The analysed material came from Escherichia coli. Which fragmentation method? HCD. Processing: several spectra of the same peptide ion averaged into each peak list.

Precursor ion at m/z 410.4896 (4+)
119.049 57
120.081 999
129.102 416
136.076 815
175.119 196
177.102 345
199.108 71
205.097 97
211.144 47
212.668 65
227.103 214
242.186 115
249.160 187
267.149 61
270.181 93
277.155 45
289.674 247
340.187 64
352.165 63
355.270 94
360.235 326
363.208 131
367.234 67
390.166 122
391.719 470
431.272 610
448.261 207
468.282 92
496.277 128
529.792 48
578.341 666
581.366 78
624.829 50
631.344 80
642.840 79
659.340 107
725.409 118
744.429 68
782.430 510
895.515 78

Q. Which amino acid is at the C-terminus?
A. The residue is arginine (R).

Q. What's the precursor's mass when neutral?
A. Result 1637.929 Da; calc: (m/z − 1.00728) × 4.

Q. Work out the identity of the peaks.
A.
175.119 → y1
360.235 → y3
431.272 → y4
578.341 → y5
289.674 → y5²⁺
725.409 → y6
363.208 → y6²⁺
782.430 → y7
391.719 → y7²⁺
895.515 → y8
448.261 → y8²⁺
529.792 → y9²⁺
642.840 → y11²⁺
242.186 → b2
355.270 → b3
581.366 → b5
744.429 → b6
177.102 → internal GF-CO
199.108 → internal PE-CO
205.097 → internal GF
211.144 → internal LP
227.103 → internal PE
249.160 → internal YL-CO
277.155 → internal YL
340.187 → internal LPE
352.165 → internal GFF
390.166 → internal PEY
468.282 → internal KLPE
120.081 → immonium F
136.076 → immonium Y

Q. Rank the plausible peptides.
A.
#1 IKLPEYLGFFAGKR 99%

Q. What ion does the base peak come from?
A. m/z: 120.081 | Ion: immonium F | Description: the immonium ion of phenylalanine

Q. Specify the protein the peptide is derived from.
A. PTS system glucose-specific EIICB component (ptsG, P69786), residues 138 to 151.

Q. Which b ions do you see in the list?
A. b2, b3, b5 and b6.

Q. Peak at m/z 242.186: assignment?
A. The signal at m/z 242.186 is annotated b2: the first 2 residues (IK), charge 1+.